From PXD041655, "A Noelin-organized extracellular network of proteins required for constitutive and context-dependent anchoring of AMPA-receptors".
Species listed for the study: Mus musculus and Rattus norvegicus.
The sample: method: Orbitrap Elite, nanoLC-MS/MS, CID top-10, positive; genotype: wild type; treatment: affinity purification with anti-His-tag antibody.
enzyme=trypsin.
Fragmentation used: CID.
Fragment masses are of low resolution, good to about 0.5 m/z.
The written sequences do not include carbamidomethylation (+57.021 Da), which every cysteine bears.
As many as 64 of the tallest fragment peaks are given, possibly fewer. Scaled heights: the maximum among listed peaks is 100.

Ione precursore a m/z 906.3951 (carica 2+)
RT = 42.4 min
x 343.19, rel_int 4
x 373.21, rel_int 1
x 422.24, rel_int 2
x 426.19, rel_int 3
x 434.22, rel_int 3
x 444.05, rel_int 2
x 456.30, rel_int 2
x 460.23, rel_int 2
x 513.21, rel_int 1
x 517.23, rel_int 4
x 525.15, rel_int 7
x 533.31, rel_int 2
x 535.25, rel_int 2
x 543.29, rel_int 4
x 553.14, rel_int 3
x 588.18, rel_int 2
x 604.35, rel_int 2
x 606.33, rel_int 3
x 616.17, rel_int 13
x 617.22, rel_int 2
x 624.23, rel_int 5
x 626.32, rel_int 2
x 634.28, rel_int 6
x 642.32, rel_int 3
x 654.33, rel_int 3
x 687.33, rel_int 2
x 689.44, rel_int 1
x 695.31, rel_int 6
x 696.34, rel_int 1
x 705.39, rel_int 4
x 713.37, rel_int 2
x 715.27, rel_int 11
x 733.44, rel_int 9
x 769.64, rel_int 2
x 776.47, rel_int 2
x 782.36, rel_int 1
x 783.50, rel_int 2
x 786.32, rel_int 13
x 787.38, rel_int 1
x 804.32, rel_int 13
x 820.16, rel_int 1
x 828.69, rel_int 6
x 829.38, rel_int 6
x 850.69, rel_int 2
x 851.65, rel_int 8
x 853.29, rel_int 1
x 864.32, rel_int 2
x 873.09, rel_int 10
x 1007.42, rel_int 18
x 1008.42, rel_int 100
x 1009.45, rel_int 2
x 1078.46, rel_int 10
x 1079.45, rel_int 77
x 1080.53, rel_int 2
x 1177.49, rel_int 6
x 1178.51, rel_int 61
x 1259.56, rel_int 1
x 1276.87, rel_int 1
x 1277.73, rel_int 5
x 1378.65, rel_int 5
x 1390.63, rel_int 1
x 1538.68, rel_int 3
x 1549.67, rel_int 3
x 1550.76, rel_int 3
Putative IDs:
#1 CICTVVAPQ[+0.9840]QTMCSR: 0.65
#2 CICTVVAPQQ[+0.9840]TMCSR: 0.35
Marked peaks (best match):
y8 1008.42
y9 1079.45
y10 1178.51
b7 804.32
b5-18 616.17
b7-18 786.32
b6-18 715.27
b6 733.44
b5 634.28
y11 1277.73
y12 1378.65
b4-18 517.23
a6 705.39
y13 1538.68
a5 606.33
y4 553.14
b3 434.22
y5 654.33
y8 iso1 1009.45
a7 776.47
y3 422.24
y9 iso1 1080.53
y6 782.36
b12 1390.63